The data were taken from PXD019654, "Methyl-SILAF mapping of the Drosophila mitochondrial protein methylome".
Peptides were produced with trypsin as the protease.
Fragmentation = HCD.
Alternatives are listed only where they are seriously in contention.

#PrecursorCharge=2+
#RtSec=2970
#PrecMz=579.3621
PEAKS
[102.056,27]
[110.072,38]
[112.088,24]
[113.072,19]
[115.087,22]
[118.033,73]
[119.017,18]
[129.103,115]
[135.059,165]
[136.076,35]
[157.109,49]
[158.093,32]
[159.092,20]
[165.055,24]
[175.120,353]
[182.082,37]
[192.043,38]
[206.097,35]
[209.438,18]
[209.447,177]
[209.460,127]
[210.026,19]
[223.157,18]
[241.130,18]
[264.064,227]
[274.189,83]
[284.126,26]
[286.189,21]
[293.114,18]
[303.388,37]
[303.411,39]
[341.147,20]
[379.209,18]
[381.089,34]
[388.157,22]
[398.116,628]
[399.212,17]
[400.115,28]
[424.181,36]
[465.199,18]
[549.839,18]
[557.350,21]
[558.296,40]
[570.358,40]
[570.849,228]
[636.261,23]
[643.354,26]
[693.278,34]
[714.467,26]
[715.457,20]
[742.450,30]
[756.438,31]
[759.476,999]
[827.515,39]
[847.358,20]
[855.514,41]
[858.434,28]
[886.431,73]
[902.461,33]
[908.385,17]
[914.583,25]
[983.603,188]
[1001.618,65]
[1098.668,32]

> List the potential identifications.
RSTVAQIVKR
Estimated probability: 99%

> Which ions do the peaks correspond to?
- 112.088: imm R-NH3
- 157.109: y1-H2O
- 158.093: y1-NH3
- 175.120: y1
- 286.189: y2-NH3
- 570.358: precursor-H2O(2+)
- 570.849: precursor-NH3(2+)
- 643.354: b6
- 714.467: y6
- 756.438: b7
- 827.515: a8
- 855.514: b8
- 914.583: y8
- 983.603: b9
- 1001.618: y9